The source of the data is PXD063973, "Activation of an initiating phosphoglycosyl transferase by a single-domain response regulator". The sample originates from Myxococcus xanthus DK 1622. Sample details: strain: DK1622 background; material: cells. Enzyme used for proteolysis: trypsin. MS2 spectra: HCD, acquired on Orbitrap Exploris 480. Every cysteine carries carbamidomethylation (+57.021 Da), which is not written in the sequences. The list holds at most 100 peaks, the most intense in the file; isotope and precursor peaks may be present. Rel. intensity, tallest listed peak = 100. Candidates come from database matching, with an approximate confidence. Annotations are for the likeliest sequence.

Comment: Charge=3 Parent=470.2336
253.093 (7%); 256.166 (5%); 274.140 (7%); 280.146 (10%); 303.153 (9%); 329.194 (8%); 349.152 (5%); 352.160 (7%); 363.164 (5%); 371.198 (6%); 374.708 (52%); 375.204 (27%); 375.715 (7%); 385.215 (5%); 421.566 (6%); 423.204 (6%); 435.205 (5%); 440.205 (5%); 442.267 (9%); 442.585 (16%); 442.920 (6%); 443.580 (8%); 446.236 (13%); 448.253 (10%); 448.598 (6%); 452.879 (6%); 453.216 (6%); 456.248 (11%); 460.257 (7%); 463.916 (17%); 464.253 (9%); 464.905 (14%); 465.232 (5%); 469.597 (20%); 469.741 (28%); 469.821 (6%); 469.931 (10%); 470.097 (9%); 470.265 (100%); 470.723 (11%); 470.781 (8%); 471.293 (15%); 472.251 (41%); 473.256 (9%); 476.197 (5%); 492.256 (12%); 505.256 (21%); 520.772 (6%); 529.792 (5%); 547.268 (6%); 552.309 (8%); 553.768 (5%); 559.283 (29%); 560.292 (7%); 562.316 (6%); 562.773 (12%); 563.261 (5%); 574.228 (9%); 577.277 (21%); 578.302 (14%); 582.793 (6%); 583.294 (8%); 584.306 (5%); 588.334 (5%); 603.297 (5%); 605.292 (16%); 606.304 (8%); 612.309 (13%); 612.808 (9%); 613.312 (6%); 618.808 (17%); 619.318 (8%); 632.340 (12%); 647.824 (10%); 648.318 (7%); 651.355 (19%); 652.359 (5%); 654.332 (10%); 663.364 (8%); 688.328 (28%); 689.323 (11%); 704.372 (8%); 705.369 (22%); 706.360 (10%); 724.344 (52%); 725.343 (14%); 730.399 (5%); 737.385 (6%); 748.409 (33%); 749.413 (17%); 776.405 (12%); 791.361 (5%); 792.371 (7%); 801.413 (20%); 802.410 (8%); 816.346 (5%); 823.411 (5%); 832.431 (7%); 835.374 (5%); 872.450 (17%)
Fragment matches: 280.146 y5(2+); 352.160 int(VDH); 375.204 y3; 472.251 y4; 473.256 y4 isotope; 505.256 y9(2+); 553.768 y10-18(2+); 559.283 y5; 562.773 y10(2+); 603.297 y11-18(2+); 612.309 y11(2+); 612.808 y11(2+) isotope; 613.312 y11(2+) 2nd isotope; 647.824 y12(2+); 688.328 y6; 801.413 y7; 802.410 y7 isotope; 872.450 y8
Top hit: NAVDHALESPEAR (high, 99%)
Molecular formula: C58H93N19O22
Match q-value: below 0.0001
Source protein: histidine kinase (MXAN_6964, Q1CWZ4)
Residues: 400-412
Measured neutral mass: 1407.679 Da
Stretches of unproven order: E11-R13
Probable second peptide in the scan: YANVYGPR (2+), giving 329.194 y3; 349.152 b3; 492.256 y4; 705.369 y6; 776.405 y7